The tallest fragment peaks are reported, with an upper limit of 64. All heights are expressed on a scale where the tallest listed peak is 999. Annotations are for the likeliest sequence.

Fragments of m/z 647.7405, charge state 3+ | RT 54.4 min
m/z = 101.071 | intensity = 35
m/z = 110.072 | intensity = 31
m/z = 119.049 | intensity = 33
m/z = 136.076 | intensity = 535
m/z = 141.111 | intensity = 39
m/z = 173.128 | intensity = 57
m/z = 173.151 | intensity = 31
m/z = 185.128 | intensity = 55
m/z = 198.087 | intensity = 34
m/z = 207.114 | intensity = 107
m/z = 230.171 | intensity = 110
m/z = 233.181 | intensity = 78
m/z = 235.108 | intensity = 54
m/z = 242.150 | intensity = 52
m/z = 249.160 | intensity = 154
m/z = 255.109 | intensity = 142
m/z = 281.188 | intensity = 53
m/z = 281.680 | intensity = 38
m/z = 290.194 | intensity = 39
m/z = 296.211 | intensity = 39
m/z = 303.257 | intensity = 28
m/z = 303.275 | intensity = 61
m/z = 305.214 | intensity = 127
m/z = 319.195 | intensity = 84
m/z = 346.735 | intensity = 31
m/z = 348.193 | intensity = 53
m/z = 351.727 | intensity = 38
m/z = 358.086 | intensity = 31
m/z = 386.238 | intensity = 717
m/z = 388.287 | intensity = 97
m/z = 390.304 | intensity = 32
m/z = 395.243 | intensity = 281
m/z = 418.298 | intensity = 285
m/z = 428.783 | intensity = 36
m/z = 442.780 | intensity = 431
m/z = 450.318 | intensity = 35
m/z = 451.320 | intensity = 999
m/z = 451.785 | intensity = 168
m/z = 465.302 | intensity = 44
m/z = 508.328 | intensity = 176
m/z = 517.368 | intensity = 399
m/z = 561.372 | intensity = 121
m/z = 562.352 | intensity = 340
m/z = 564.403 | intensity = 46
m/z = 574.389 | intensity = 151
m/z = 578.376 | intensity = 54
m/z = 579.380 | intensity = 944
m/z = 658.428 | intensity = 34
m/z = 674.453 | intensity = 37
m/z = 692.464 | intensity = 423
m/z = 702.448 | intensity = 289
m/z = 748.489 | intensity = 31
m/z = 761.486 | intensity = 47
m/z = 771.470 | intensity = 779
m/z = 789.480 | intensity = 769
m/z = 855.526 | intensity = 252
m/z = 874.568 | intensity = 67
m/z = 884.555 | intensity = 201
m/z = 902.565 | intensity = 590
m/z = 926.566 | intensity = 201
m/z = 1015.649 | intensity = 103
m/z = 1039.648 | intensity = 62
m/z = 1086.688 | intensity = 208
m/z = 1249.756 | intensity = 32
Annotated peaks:
451.320 → y1 +K[+304.2071]
579.380 → y2 +Q
290.194 → y2^2
692.464 → y3 +L
346.735 → y3^2
855.526 → y4 +Y
926.566 → y5 +A
1039.648 → y6 +I
418.298 → b1 +[+304.2071]-L
517.368 → b2 +V
574.389 → b3 +G
702.448 → b4 +Q
789.480 → b5 +S
902.565 → b6 +I
1015.649 → b7 +I
1086.688 → b8 +A
1249.756 → b9 +Y
561.372 → y2-18
562.352 → y2-17
281.680 → y2-17^2
674.453 → y3-18
771.470 → b5-18
884.555 → b6-18
390.304 → a1
761.486 → a5
874.568 → a6
185.128 → IA internal
207.114 → AY-28 internal
235.108 → AY internal
242.150 → LQ internal
348.193 → IAY internal
101.071 → imm(Q)
136.076 → imm(Y)
305.214 → intact tag
Leading candidate: [+304.2071]-LVGQSIIAYLQK[+304.2071]
Match probability: 99%
Chemical formula: C78[13C]14H155N17[15N]4O23; Monoisotopic mass: 1940.1956 Da; Mass error: +2.1 ppm; Matched intensity: 73%; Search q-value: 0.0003; From protein: Coatomer subunit alpha (COPA, P53621); Precursor neutral mass: 1940.200 Da

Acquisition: This one is from Homo sapiens. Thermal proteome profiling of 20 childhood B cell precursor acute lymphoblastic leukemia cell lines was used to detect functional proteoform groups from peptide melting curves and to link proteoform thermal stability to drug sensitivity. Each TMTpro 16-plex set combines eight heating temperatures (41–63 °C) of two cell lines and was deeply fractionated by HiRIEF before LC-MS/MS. The sample: material: cells; health: childhood B cell precursor acute lymphoblastic leukemia; extract: soluble protein after heat treatment; fraction: 57. The enzyme used for digestion was trypsin. MS/MS on Q Exactive HF, fragmentation by HCD.